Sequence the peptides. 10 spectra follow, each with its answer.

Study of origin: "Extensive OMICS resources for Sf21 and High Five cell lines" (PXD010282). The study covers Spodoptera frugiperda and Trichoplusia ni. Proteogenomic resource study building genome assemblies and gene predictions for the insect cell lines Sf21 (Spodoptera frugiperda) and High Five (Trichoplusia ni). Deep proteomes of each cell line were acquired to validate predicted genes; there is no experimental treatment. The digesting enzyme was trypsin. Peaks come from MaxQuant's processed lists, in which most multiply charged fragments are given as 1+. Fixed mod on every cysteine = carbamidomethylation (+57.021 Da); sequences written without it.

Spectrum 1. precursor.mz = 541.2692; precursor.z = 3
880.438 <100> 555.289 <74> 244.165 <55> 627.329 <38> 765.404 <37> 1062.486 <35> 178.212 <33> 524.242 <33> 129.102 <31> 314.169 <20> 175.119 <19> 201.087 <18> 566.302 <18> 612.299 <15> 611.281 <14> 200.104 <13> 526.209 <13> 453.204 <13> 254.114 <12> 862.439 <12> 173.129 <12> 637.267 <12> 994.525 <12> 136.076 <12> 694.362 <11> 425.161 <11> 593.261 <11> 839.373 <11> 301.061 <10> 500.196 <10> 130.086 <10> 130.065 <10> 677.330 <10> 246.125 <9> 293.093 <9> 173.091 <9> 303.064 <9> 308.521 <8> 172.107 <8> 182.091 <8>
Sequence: QAAEAASLDAQNAHPK
Confidence: fairly high
Could also be: none in contention
Order not fixed by the main ion series: Q1-A2, A3-L8, N12-H14, P15-K16
Assigned peaks: 129.102 (y_1-18) | 130.086 (y_1-17) | 172.107 (a_2) | 173.091 (int(AE-28)) | 182.091 (b_2-18) | 200.104 (b_2) | 201.087 (int(AE)) | 244.165 (y_2) | 254.114 (b_3-17) | 453.204 (b_5-18) | 524.242 (b_6-18) | 566.302 (y_5) | 611.281 (b_7-18) | 677.330 (y_6-17) | 694.362 (y_6) | 765.404 (y_7) | 839.373 (b_9-18) | 880.438 (y_8)

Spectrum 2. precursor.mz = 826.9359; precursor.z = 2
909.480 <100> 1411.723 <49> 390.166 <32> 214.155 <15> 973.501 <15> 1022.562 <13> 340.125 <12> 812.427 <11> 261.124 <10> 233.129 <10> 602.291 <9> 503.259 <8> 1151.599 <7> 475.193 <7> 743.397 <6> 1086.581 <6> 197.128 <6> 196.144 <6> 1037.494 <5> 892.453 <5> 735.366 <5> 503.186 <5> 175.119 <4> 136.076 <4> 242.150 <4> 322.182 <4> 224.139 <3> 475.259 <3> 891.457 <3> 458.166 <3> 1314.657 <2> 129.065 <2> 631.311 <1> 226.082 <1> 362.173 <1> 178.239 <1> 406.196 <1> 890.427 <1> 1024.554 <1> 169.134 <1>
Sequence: QIPYELPPLPTNDR
Confidence: high
Could also be: none in contention
Order not fixed by the main ion series: Q1-I2, P8-L9, P10-D13
Assigned peaks: 136.076 (imm(Y)) | 175.119 (y_1) | 214.155 (a_2) | 224.139 (b_2-18) | 233.129 (int(PY-28)) | 242.150 (b_2) | 261.124 (int(PY)) | 390.166 (int(PYE)) | 406.196 (int(YEL)) | 602.291 (y_5) | 631.311 (b_5) | 812.427 (y_7) | 892.453 (y_8-17) | 909.480 (y_8) | 1022.562 (y_9) | 1151.599 (y_10) | 1314.657 (y_11) | 1411.723 (y_12)

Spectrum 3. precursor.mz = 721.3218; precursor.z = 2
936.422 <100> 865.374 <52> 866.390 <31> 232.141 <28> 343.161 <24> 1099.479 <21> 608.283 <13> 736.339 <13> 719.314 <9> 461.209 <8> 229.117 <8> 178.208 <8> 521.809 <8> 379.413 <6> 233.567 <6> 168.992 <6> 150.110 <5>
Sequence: LDNYAEQFNDGR
Confidence: high
Could also be: none in contention
Order not fixed by the main ion series: L1-D2, N9-D10, G11-R12
Assigned peaks: 229.117 (b_2) | 232.141 (y_2) | 343.161 (b_3) | 461.209 (y_4) | 608.283 (y_5) | 719.314 (y_6-17) | 736.339 (y_6) | 865.374 (y_7) | 936.422 (y_8) | 1099.479 (y_9)

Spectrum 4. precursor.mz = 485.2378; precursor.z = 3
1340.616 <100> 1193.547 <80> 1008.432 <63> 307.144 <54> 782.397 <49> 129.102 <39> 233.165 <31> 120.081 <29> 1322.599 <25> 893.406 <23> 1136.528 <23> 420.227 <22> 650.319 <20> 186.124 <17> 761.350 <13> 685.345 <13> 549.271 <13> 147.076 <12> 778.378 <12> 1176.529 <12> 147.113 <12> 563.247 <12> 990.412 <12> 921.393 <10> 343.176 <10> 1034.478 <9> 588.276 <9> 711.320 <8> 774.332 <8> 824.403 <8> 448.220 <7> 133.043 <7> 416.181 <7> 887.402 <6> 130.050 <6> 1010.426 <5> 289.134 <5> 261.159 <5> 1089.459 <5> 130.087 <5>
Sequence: IFGKDDQTEICK
Confidence: high
Could also be: none in contention
Order not fixed by the main ion series: none
Assigned peaks: 120.081 (imm(F)) | 129.102 (y_1-18) | 130.087 (y_1-17) | 133.043 (imm(C(cam))) | 147.113 (y_1) | 186.124 (int(GK)) | 233.165 (a_2) | 261.159 (b_2) | 289.134 (y_2-18) | 307.144 (y_2) | 416.181 (int(GKDD)) | 420.227 (y_3) | 448.220 (int(FGKD)) | 549.271 (y_4) | 588.276 (y_10-18^2) | 650.319 (y_5) | 761.350 (y_6-17) | 778.378 (y_6) | 893.406 (y_7) | 990.412 (y_8-18) | 1008.432 (y_8) | 1034.478 (b_9) | 1136.528 (y_9) | 1176.529 (y_10-17) | 1193.547 (y_10) | 1322.599 (y_11-18) | 1340.616 (y_11)

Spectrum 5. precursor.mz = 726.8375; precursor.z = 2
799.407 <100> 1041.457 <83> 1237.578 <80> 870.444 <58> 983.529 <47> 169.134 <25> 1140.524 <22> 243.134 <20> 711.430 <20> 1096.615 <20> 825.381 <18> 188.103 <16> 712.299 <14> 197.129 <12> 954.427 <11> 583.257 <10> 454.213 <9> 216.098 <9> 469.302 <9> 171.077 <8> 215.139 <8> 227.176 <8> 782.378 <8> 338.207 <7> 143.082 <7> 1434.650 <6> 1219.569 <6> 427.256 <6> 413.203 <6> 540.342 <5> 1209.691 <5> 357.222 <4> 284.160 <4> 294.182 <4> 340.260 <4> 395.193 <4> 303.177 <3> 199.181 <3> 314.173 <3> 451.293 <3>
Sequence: NTPVSEIEECFK
Confidence: high
Could also be: none in contention
Order not fixed by the main ion series: N1-T2, F11-K12
Assigned peaks: 169.134 (int(PV-28)) | 188.103 (a_2) | 197.129 (int(PV)) | 215.139 (int(EI-28)) | 216.098 (b_2) | 243.134 (int(EI)) | 284.160 (int(PVS)) | 294.182 (y_2) | 395.193 (b_4-17) | 413.203 (int(PVSE)) | 454.213 (y_3) | 583.257 (y_4) | 712.299 (y_5) | 825.381 (y_6) | 954.427 (y_7) | 1041.457 (y_8) | 1140.524 (y_9) | 1219.569 (y_10-18) | 1237.578 (y_10)

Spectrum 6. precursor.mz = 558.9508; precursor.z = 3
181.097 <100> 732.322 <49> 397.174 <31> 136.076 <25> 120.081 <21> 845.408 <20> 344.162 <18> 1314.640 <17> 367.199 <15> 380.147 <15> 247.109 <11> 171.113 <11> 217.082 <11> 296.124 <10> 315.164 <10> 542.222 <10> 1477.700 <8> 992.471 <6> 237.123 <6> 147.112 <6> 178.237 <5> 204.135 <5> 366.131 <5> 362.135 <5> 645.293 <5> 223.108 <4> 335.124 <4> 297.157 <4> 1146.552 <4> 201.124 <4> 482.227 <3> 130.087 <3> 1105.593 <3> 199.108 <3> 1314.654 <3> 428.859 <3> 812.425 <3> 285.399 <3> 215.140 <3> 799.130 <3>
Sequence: GGLSPSALFISYDYGK
Confidence: high
Could also be: none in contention
Order not fixed by the main ion series: G1-S4, P5-L8
Assigned peaks: 120.081 (imm(F)) | 130.087 (y_1-17) | 136.076 (imm(Y)) | 147.112 (y_1) | 204.135 (y_2) | 297.157 (b_4-18) | 315.164 (b_4) | 366.131 (int(SYD)) | 367.199 (y_3) | 482.227 (y_4) | 645.293 (y_5) | 732.322 (y_6) | 812.425 (b_9-18) | 845.408 (y_7) | 992.471 (y_8)

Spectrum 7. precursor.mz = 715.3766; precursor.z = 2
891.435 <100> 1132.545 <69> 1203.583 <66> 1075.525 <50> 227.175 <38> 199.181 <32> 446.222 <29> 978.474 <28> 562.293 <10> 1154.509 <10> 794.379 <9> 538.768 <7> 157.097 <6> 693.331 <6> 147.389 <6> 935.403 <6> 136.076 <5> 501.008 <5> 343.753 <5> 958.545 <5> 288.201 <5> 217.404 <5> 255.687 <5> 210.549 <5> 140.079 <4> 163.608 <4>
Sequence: ILAGPSPTMSATQR
Confidence: high
Could also be: none in contention
Order not fixed by the main ion series: S10-R14
Assigned peaks: 199.181 (a_2) | 227.175 (b_2) | 446.222 (y_8^2) | 562.293 (y_5) | 693.331 (y_6) | 794.379 (y_7) | 891.435 (y_8) | 978.474 (y_9) | 1075.525 (y_10) | 1132.545 (y_11) | 1203.583 (y_12)

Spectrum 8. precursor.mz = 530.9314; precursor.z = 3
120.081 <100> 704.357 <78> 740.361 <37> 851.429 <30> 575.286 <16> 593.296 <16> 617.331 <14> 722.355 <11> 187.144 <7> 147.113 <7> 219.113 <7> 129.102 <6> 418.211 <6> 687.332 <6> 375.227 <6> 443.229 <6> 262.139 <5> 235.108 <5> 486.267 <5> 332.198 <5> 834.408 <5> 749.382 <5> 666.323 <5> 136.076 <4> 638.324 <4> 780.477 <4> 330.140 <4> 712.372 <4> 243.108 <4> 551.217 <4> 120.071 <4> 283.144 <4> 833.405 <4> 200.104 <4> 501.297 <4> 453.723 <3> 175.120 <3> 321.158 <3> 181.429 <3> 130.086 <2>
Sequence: KTFESFFSNQLDK
Confidence: high
Could also be: none in contention
Order not fixed by the main ion series: K1-S5, N9-Q10
Assigned peaks: 120.081 (imm(F)) | 129.102 (y_1-18) | 130.086 (y_1-17) | 147.113 (y_1) | 235.108 (int(SF)) | 243.108 (int(NQ)) | 262.139 (y_2) | 330.140 (int(SNQ)) | 375.227 (y_3) | 443.229 (int(SNQL)) | 575.286 (b_5-18) | 593.296 (b_5) | 617.331 (y_5) | 687.332 (y_6-17) | 704.357 (y_6) | 712.372 (a_6) | 722.355 (b_6-18) | 740.361 (b_6) | 833.405 (y_7-18) | 834.408 (y_7-17) | 851.429 (y_7)

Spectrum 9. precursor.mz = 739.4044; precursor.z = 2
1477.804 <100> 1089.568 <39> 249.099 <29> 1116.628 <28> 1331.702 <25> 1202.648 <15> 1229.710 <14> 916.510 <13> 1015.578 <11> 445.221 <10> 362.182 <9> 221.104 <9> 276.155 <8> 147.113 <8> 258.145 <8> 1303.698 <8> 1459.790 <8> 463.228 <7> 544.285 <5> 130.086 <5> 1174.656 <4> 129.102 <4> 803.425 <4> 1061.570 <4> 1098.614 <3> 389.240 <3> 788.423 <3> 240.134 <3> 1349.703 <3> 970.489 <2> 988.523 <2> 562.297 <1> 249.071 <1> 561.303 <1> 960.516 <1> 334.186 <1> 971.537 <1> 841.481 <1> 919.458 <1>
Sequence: [Gln->pyro-Glu]-QHLTVIREEIEK
Confidence: high
Could also be: none in contention
Order not fixed by the main ion series: Q1-H2, R7-E8
Assigned peaks: 129.102 (y_1-18) | 130.086 (y_1-17) | 147.113 (y_1) | 221.104 (a_2) | 249.099 (b_2) | 258.145 (y_2-18) | 276.155 (y_2) | 334.186 (a_3) | 362.182 (b_3) | 389.240 (y_3) | 445.221 (b_4-18) | 463.228 (b_4) | 544.285 (b_5-18) | 562.297 (b_5) | 803.425 (y_6) | 916.510 (y_7) | 960.516 (b_8) | 1015.578 (y_8) | 1061.570 (a_9) | 1089.568 (b_9) | 1098.614 (y_9-18) | 1116.628 (y_9) | 1174.656 (a_10) | 1202.648 (b_10) | 1229.710 (y_10) | 1303.698 (a_11) | 1331.702 (b_11) | 1477.804 (precursor)

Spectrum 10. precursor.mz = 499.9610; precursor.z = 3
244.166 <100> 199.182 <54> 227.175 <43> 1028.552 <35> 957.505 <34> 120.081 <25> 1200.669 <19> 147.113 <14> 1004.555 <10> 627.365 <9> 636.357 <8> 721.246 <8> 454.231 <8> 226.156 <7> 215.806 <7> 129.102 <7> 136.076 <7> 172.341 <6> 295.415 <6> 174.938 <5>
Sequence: LLAPVQEIFKDPK
Confidence: fairly high
Could also be: none in contention
Order not fixed by the main ion series: P4-V5, Q6-D11
Assigned peaks: 120.081 (imm(F)) | 129.102 (y_1-18) | 147.113 (y_1) | 199.182 (a_2) | 226.156 (y_2-18) | 227.175 (b_2) | 244.166 (y_2) | 454.231 (int(PVQE)) | 636.357 (y_11^2) | 1004.555 (y_8) | 1200.669 (y_10)